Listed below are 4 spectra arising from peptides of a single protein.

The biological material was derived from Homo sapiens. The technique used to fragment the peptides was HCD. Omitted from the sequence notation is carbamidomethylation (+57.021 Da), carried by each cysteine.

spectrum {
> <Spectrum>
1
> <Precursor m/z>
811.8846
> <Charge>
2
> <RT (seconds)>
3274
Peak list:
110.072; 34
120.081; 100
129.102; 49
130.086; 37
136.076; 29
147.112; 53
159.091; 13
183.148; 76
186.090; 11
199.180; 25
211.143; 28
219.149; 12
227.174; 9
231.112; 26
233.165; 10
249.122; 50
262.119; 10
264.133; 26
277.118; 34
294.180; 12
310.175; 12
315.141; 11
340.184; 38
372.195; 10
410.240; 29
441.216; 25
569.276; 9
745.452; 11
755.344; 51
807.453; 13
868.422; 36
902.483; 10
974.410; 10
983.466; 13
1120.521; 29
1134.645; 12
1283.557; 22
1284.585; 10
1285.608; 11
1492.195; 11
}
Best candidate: PIEYHDIWQMYK (99%)
Ion assignments: 183.148 [a2], 147.112 [y1], 755.344 [b6], 129.102 [y1-H2O], 340.184 [b3], 130.086 [y1-NH3], 868.422 [b7], 110.072 [imm(H)], 1120.521 [y8], 136.076 [imm(Y)], 211.143 [b2], 441.216 [y3], 983.466 [y7], 159.091 [imm(W)], 310.175 [y2], 569.276 [y4]

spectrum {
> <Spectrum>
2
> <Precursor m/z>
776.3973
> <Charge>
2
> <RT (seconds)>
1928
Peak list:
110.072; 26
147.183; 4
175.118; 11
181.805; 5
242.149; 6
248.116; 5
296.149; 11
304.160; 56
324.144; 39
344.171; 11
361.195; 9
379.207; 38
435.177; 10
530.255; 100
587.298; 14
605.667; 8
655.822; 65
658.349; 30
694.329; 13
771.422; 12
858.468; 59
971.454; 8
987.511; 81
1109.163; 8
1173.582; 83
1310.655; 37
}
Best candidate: IQHWESLKPEER (99%)
Ion assignments: 530.255 [y4], 1173.582 [y9], 987.511 [y8], 655.822 [y10²⁺], 858.468 [y7], 304.160 [y2], 324.144 [HW internal], 379.207 [b3], 1310.655 [y10], 658.349 [y5], 110.072 [imm(H)], 587.298 [y9²⁺], 694.329 [b5], 296.149 [HW-CO internal], 175.118 [y1], 361.195 [b3-H2O], 242.149 [b2]

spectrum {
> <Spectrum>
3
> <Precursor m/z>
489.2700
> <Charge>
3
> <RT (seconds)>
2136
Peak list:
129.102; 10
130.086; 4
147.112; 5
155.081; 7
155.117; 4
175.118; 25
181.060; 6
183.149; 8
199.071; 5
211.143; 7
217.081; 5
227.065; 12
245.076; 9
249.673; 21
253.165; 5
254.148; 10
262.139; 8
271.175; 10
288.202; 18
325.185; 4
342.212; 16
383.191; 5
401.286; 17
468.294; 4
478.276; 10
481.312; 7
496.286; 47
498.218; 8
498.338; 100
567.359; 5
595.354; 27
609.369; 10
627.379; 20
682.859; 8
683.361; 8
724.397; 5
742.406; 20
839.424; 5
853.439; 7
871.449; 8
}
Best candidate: KAAAPGVEDEPLLR (99%)
Ion assignments: 498.338 [y4], 496.286 [b6], 595.354 [b7], 175.118 [y1], 249.673 [y4²⁺], 742.406 [y6], 627.379 [y5], 288.202 [y2], 401.286 [y3], 342.212 [b4], 227.065 [ED-H2O internal], 254.148 [b3-NH3], 609.369 [y5-H2O], 478.276 [b6-H2O], 271.175 [b3], 245.076 [ED internal], 871.449 [y7], 183.149 [PL-CO internal], 498.218 [PGVED internal], 211.143 [PL internal], 155.081 [PG internal], 853.439 [y7-H2O], 481.312 [y4-NH3], 839.424 [b9], 383.191 [PGVE internal], 724.397 [b8], 567.359 [a7], 253.165 [b3-H2O], 217.081 [ED-CO internal], 325.185 [b4-NH3], 468.294 [a6]

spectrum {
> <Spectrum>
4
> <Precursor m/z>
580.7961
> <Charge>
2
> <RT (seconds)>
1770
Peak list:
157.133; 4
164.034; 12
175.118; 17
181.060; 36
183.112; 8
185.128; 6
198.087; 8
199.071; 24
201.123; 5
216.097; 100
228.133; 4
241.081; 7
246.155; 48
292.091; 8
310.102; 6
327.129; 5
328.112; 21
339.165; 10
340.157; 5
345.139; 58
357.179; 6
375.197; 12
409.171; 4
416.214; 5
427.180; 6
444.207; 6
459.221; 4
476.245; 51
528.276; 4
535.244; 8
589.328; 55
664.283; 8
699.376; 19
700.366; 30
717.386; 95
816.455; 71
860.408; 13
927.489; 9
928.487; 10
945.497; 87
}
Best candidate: SQEVQITEAR (99%)
Ion assignments: 216.097 [b2], 717.386 [y6], 945.497 [y8], 816.455 [y7], 345.139 [b3], 589.328 [y5], 476.245 [y4], 246.155 [y2], 700.366 [y6-NH3], 199.071 [b2-NH3], 328.112 [b3-NH3], 699.376 [y6-H2O], 175.118 [y1], 375.197 [y3], 928.487 [y8-H2O iso1], 927.489 [y8-H2O], 198.087 [b2-H2O], 444.207 [b4], 427.180 [b4-NH3], 416.214 [a4], 327.129 [b3-H2O], 228.133 [VQ internal], 528.276 [y9-H2O²⁺], 459.221 [y4-NH3]

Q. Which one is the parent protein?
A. Ribonucleoside-diphosphate reductase subunit M2 (RRM2, P31350).

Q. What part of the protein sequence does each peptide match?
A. KAAAPGVEDEPLLR (61-74), PIEYHDIWQMYK (84-95), IQHWESLKPEER (113-124), SQEVQITEAR (150-159).

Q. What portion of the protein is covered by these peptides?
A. 12% of the sequence (48 out of 389 residues).